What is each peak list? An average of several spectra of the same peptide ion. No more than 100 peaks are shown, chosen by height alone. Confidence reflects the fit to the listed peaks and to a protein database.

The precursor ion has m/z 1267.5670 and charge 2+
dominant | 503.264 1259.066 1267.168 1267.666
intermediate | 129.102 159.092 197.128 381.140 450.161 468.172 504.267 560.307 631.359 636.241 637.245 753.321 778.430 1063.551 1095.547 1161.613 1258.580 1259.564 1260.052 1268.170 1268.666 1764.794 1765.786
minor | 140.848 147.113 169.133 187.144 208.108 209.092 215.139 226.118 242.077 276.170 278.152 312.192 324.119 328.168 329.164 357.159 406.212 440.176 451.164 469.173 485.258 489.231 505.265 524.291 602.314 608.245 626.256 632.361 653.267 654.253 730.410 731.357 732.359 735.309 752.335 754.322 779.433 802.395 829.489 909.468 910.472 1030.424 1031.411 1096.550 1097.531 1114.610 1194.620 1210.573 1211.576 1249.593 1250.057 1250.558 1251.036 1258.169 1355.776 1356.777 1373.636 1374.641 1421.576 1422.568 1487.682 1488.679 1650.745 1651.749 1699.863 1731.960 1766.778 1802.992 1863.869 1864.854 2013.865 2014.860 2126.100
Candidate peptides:
  QPDGSWVNYNYDWMFKPGAMK, probability 99%
PTMs: none | Elemental formula: C117H160N28O32S2 | Calculated monoisotopic mass: 2533.1195 Da | Bond coverage: 15 of 20 | Protein's organism: Escherichia coli | Order not shown by the fragments: Q1-P2, D3-W6, G18-A19
Annotation: 129.102 -> y1-H2O | 147.113 -> y1 | 159.092 -> imm. W | 208.108 -> b2-H2O | 209.092 -> b2-NH3 | 226.118 -> b2 | 276.170 -> int FK | 278.152 -> y2 | 324.119 -> b3-NH3 | 357.159 -> int PGAM | 381.140 -> b4-NH3 | 406.212 -> y4 | 468.172 -> b5-NH3 | 469.173 -> b5-NH3 13C | 503.264 -> y5 | 504.267 -> int MFKP | 505.265 -> int MFKP 13C | 631.359 -> y6 | 632.361 -> y6 13C | 653.267 -> b6-H2O | 654.253 -> b6-NH3 | 752.335 -> b7-H2O | 753.321 -> b7-NH3 | 754.322 -> b7-NH3 13C | 778.430 -> y7 | 779.433 -> y7 13C | 909.468 -> y8 | 910.472 -> y8 13C | 1030.424 -> b9-NH3 | 1031.411 -> b9-NH3 13C | 1095.547 -> y9 | 1096.550 -> y9 13C | 1210.573 -> y10 | 1211.576 -> y10 13C | 1373.636 -> y11 | 1374.641 -> y11 13C | 1421.576 -> b12-H2O | 1422.568 -> b12-H2O 13C | 1487.682 -> y12 | 1488.679 -> y12 13C | 1650.745 -> y13 | 1651.749 -> y13 13C | 1764.794 -> y14 | 1765.786 -> y14 13C | 1766.778 -> y14 13C2 | 1863.869 -> y15 | 1864.854 -> y15 13C | 2013.865 -> b16-H2O | 2014.860 -> b16-H2O 13C

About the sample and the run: Taxon: Escherichia coli. Peptide fragmentation: HCD.